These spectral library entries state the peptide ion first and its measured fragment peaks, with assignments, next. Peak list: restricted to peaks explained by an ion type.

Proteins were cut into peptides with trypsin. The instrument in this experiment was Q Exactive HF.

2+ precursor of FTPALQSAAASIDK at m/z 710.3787
120.08; 100 = imm F | 129.10; 73 = y(1)-18 | 130.09; 17 = y(1)-17 | 147.11; 33 = y(1) | 221.13; 43 = a(2)
249.12; 25 = b(2) | 262.14; 45 = y(2) | 270.15; 14 = int TPA | 282.18; 57 = int PAL | 410.24; 21 = int PALQ
462.25; 27 = y(4) | 533.29; 16 = y(5) | 675.36; 19 = y(7) | 762.40; 61 = y(8) | 873.43; 33 = y(9)-17
890.46; 29 = y(9) | 1003.55; 25 = y(10) | 1074.59; 17 = y(11) | 1171.64; 23 = y(12)
Chance of being right: 0.99

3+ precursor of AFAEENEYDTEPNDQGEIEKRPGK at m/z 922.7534
120.08; 100 = imm F | 129.10; 17 = y(1)-18 | 136.08; 15 = imm Y | 147.11; 5 = y(1) | 155.08; 5 = int PG
173.09; 23 = int AE-28 | 191.12; 91 = a(2) | 201.09; 28 = int AE | 212.10; 6 = int PN | 216.10; 6 = int EN-28
219.11; 72 = b(2) | 226.08; 13 = int EN-18 | 231.10; 7 = int TE | 244.09; 19 = int EN | 279.10; 5 = int YD
290.15; 32 = b(3) | 301.19; 15 = y(3) | 327.13; 20 = int PND | 330.13; 11 = int AEE | 348.16; 7 = int FAE
355.12; 16 = int EEN-18 | 373.14; 7 = int EEN | 380.15; 6 = int YDT | 457.29; 25 = y(4) | 585.38; 22 = y(5)
714.43; 13 = y(6) | 734.38; 17 = y(13)^2 | 827.51; 15 = y(7) | 1013.57; 18 = y(9) | 1141.63; 14 = y(10)
1450.74; 8 = y(13)-17 | 1467.76; 36 = y(13)
Chance of being right: 0.99